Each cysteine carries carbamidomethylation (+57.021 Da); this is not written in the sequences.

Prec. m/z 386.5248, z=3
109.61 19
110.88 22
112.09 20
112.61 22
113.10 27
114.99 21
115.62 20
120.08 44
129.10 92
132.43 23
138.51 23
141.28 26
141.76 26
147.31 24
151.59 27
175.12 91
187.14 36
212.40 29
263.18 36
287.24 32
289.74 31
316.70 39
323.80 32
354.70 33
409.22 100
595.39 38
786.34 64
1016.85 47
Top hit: KDKFDDSFR - 0.90
Bonds covered: 3 of 8
Ions assigned:
112.09 → imm R-NH3
120.08 → imm F
175.12 → y1
409.22 → y3
786.34 → y6

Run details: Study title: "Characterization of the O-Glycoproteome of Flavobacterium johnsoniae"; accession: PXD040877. The sample material stems from Flavobacterium johnsoniae UW101. Recorded for this sample: strain: UW101; extract: SDS-PAGE gel bands, trypsin digest. The enzyme used for digestion was trypsin. Instrument used: Orbitrap Fusion Lumos.